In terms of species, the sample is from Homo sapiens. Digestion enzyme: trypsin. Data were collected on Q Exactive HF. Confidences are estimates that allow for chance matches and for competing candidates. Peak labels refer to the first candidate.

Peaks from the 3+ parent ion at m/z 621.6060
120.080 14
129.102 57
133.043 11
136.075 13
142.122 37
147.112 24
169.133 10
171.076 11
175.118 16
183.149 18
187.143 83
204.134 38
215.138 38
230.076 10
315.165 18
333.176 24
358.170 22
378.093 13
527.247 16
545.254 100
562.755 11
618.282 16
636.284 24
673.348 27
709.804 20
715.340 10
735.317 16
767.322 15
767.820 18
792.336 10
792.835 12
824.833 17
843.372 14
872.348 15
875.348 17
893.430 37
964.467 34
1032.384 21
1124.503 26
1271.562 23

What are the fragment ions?
147.112 = y1 +K; 204.134 = y2 +G; 333.176 = y3 +E; 545.254 = y5 +PD; 673.348 = y6 +K; 893.430 = y8 +GY; 964.467 = y9 +A; 1124.503 = y10 +C(cam); 562.755 = y10++; 1271.562 = y11 +F; 636.284 = y11++; 709.804 = y12++ +M(ox); 767.322 = y13++ +N(deam); 824.833 = y14++ +D; 875.348 = y15++ +T; 215.138 = b2 +IT; 129.102 = y1-H2O; 315.165 = y3-H2O; 527.247 = y5-H2O; 735.317 = y13-CH4SO++; 792.835 = y14-CH4SO++; 187.143 = a2; 378.093 = internal-DN(deam)M(ox); 120.080 = imm. F; 133.043 = imm. C(cam); 136.075 = imm. Y; 767.820 = y13++ 13C

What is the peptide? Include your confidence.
{"ITDN(deam)M(ox)FC(cam)AGYKPDEGK": "firm, 99%"}

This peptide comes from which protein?
Prothrombin (F2, P00734), residues 544 to 559.

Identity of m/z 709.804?
You are looking at y12++ at m/z 709.804, which corresponds to the last 12 residues (MFCAGYKPDEGK), charge 2+.